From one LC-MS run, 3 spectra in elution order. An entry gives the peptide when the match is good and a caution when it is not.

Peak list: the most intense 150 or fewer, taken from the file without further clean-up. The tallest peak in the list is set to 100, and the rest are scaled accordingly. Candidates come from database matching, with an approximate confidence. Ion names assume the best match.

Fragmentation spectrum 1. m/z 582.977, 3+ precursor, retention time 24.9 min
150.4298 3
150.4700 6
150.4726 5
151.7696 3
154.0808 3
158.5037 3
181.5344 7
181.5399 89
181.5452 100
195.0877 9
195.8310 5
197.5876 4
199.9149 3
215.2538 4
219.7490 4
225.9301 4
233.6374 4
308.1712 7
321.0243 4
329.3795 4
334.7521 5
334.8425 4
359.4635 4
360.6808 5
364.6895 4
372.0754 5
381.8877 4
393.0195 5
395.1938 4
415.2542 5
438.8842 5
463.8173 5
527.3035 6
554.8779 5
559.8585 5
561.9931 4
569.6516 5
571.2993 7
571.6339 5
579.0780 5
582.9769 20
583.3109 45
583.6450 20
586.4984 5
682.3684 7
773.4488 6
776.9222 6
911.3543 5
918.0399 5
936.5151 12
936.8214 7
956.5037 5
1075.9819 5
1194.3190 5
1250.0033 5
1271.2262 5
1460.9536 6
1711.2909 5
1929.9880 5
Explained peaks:
ion	m/z
y(7)	773.4488
y(8)	936.5151
y(13)^2+	776.9222
b(2)	195.0877
b(3)	308.1712
b(6)	682.3684
precursor^3+	582.9769
Leading candidate: GHLFQVEYAQEAVKK
Match confidence: leaning, 80%

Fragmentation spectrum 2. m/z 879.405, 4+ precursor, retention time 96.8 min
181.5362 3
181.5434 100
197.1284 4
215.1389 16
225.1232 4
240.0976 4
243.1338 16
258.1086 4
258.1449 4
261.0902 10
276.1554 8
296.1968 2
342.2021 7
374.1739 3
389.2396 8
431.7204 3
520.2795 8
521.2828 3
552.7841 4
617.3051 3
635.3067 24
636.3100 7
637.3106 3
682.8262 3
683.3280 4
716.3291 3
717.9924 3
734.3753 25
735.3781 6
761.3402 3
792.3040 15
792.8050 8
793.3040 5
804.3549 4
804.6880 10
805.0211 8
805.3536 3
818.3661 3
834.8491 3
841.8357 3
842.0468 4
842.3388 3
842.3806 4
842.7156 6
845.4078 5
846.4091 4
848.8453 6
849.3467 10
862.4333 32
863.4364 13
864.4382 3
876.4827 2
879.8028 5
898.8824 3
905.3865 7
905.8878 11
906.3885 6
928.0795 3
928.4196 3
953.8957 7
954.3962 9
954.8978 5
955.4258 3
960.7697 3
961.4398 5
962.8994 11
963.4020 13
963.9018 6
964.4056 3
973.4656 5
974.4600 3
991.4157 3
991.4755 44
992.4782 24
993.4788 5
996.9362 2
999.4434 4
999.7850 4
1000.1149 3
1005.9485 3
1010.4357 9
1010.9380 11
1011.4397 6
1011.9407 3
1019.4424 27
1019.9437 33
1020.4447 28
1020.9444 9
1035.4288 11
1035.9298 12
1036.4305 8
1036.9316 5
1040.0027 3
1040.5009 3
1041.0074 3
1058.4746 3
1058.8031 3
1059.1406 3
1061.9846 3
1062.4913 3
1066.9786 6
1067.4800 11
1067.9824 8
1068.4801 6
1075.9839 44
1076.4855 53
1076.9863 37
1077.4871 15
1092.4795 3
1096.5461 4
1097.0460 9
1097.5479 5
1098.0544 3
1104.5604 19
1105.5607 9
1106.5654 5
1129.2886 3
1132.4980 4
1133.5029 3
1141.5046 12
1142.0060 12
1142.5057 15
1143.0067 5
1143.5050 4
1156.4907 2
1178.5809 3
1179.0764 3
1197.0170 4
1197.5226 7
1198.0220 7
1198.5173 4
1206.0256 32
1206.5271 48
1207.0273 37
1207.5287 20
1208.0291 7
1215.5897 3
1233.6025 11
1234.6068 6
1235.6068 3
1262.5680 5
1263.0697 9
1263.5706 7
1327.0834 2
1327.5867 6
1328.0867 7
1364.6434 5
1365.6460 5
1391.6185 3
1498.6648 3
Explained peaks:
ion	m/z
y(2)	276.1554
y(3)	389.2396
y(4)	520.2795
y(5)	635.3067
y(6)	734.3753
y(7)	862.4333
y(7)^2+	431.7204
y(8)	991.4755
y(9)	1104.5604
y(9)^2+	552.7841
y(10)	1233.6025
y(10)^2+	617.3051
y(11)	1364.6434
y(11)^2+	682.8262
y(27)^3+	1058.4746
b(2)	243.1338
b(3)	342.2021
b(14)^2+	818.3661
b(16)^2+	905.3865
b(17)^2+	962.8994
b(18)^2+	1019.4424
b(19)^2+	1075.9839
b(20)^2+	1141.5046
b(20)^3+	761.3402
b(21)^2+	1206.0256
b(21)^3+	804.3549
b(22)^2+	1262.5680
b(22)^3+	842.0468
b(23)^2+	1327.0834
b(25)^3+	960.7697
y(2)-H2O	258.1449
y(7)-NH3	845.4078
y(8)-H2O	973.4656
y(10)-H2O	1215.5897
y(24)-NH3^2+	1391.6185
b(2)-H2O	225.1232
b(17)-H2O^2+	953.8957
b(17)-NH3^2+	954.3962
b(18)-H2O^2+	1010.4357
b(19)-H2O^2+	1066.9786
b(19)-NH3^2+	1067.4800
b(20)-H2O^2+	1132.4980
b(21)-H2O^2+	1197.0170
a(2)	215.1389
internal-VP	197.1284
internal-EQ-H2O	240.0976
internal-EQ	258.1086
internal-ME	261.0902
internal-LME	374.1739
y(4) 13C	521.2828
y(5) 13C	636.3100
y(5) 13C2	637.3106
y(11)^2+ 13C	683.3280
y(6) 13C	735.3781
b(21)^3+ 13C	804.6880
b(21)^3+ 13C2	805.0211
b(21)^3+ 13C3	805.3536
b(22)^3+ 13C	842.3806
b(22)^3+ 13C2	842.7156
y(7)-NH3 13C	846.4091
y(7) 13C	863.4364
y(7) 13C2	864.4382
b(16)^2+ 13C	905.8878
b(16)^2+ 13C2	906.3885
b(17)-NH3^2+ 13C	954.8978
b(17)^2+ 13C	963.4020
b(17)^2+ 13C2	963.9018
b(17)^2+ 13C3	964.4056
y(8) 13C	992.4782
y(8) 13C2	993.4788
b(18)-H2O^2+ 13C	1010.9380
b(18)-H2O^2+ 13C2	1011.4397
b(18)-H2O^2+ 13C3	1011.9407
b(18)^2+ 13C	1019.9437
b(18)^2+ 13C2	1020.4447
b(18)^2+ 13C3	1020.9444
y(27)^3+ 13C	1058.8031
y(27)^3+ 13C2	1059.1406
b(19)-NH3^2+ 13C	1067.9824
b(19)-NH3^2+ 13C2	1068.4801
b(19)^2+ 13C	1076.4855
b(19)^2+ 13C2	1076.9863
b(19)^2+ 13C3	1077.4871
y(9) 13C	1105.5607
y(9) 13C2	1106.5654
b(20)^2+ 13C	1142.0060
b(20)^2+ 13C2	1142.5057
b(20)^2+ 13C3	1143.0067
b(21)-H2O^2+ 13C	1197.5226
b(21)-H2O^2+ 13C2	1198.0220
b(21)-H2O^2+ 13C3	1198.5173
b(21)^2+ 13C	1206.5271
b(21)^2+ 13C2	1207.0273
b(21)^2+ 13C3	1207.5287
y(10) 13C	1234.6068
y(10) 13C2	1235.6068
b(22)^2+ 13C	1263.0697
b(22)^2+ 13C2	1263.5706
b(23)^2+ 13C	1327.5867
b(23)^2+ 13C2	1328.0867
y(11) 13C	1365.6460
Leading candidate: EIVPYNMAHNAEHEACDLLMEIEQVDMLEK
Match confidence: confident, 99%
Modified residues: none
Monoisotopic mass: 3513.5924 Da
Backbone bonds with an ion: 16 of 29

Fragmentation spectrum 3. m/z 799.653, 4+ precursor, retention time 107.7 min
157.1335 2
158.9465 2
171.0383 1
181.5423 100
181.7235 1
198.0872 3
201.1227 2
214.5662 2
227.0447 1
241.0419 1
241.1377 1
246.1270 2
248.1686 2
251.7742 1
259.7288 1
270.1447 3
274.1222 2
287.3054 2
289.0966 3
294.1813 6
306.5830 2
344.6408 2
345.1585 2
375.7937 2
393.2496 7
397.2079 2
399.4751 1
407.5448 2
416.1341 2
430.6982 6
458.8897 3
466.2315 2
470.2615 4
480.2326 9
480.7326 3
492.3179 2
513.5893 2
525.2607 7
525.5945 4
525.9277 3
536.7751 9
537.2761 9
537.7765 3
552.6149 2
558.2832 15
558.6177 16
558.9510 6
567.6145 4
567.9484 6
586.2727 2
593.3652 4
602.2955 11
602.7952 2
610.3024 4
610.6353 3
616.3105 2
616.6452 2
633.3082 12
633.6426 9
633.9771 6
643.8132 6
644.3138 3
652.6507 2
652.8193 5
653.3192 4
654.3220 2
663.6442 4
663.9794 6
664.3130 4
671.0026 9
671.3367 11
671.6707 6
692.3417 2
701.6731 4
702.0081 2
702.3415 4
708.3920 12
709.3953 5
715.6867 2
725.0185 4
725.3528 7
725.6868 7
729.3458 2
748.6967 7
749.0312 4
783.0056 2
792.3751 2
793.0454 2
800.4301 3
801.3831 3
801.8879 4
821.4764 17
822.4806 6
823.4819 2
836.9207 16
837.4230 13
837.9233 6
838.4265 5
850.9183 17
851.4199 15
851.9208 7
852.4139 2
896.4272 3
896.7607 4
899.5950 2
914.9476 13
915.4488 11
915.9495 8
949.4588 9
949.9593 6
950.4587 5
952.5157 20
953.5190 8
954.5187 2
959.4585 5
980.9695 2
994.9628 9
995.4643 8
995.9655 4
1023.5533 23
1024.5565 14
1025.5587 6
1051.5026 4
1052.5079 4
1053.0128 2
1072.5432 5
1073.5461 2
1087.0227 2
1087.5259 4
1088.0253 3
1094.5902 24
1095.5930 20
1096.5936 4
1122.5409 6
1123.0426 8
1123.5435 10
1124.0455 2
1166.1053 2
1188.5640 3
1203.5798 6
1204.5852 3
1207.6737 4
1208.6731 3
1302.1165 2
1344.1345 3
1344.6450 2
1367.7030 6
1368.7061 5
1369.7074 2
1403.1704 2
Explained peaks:
ion	m/z
y(2)	294.1813
y(3)	393.2496
y(4)	492.3179
y(5)	593.3652
y(6)	708.3920
y(7)	821.4764
y(8)	952.5157
y(9)	1023.5533
y(10)	1094.5902
y(11)	1207.6737
y(12)	1367.7030
b(7)^2+	430.6982
b(8)	959.4585
b(8)^2+	480.2326
b(9)	1072.5432
b(9)^2+	536.7751
b(10)	1203.5798
b(10)^2+	602.2955
b(11)^2+	652.8193
b(14)^2+	801.3831
b(15)^2+	850.9183
b(15)^3+	567.6145
b(16)^2+	914.9476
b(16)^3+	610.3024
b(17)^2+	994.9628
b(17)^3+	663.6442
b(18)^2+	1051.5026
b(19)^2+	1087.0227
b(19)^3+	725.0185
b(20)^2+	1122.5409
b(20)^3+	748.6967
b(21)^3+	792.3751
b(23)^2+	1302.1165
b(11)-H2O^2+	643.8132
b(24)-NH3^2+	1344.1345
internal-TV	201.1227
internal-C[Carbamidomethyl]L-CO	246.1270
internal-C[Carbamidomethyl]L	274.1222
internal-QC[Carbamidomethyl]	289.0966
internal-C[Carbamidomethyl]LA	345.1585
internal-SN[Ammonia-loss]IV	397.2079
b(8)^2+ 13C	480.7326
b(9)^2+ 13C	537.2761
b(9)^2+ 13C2	537.7765
b(15)^3+ 13C	567.9484
b(10)^2+ 13C	602.7952
b(16)^3+ 13C	610.6353
b(11)-H2O^2+ 13C	644.3138
b(11)^2+ 13C	653.3192
b(17)^3+ 13C	663.9794
b(17)^3+ 13C2	664.3130
y(6) 13C	709.3953
b(19)^3+ 13C	725.3528
b(19)^3+ 13C2	725.6868
b(20)^3+ 13C	749.0312
b(14)^2+ 13C	801.8879
y(7) 13C	822.4806
y(7) 13C2	823.4819
b(15)^2+ 13C	851.4199
b(15)^2+ 13C2	851.9208
b(16)^2+ 13C	915.4488
b(16)^2+ 13C2	915.9495
y(8) 13C	953.5190
y(8) 13C2	954.5187
b(17)^2+ 13C	995.4643
b(17)^2+ 13C2	995.9655
y(9) 13C	1024.5565
y(9) 13C2	1025.5587
b(9) 13C	1073.5461
b(19)^2+ 13C	1087.5259
b(19)^2+ 13C2	1088.0253
y(10) 13C	1095.5930
y(10) 13C2	1096.5936
b(20)^2+ 13C	1123.0426
b(20)^2+ 13C2	1123.5435
b(20)^2+ 13C3	1124.0455
b(10) 13C	1204.5852
y(11) 13C	1208.6731
b(24)-NH3^2+ 13C	1344.6450
y(12) 13C	1368.7061
y(12) 13C2	1369.7074
Leading candidate: HLEEHVDVLMTSN[Ammonia-loss]IVQC[Carbamidomethyl]LAAMLDTVVFK
Match confidence: leaning, 70%

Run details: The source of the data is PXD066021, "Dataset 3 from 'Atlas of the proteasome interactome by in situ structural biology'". The specimen is from Homo sapiens. Conditions of this sample: strain: HCT116; material: cells; genotype: RPN11 biotin-TEV tagged knock-in; treatment: in situ SDA UV crosslinking. Enzyme used for proteolysis: trypsin. For these measurements the instrument was Orbitrap Eclipse.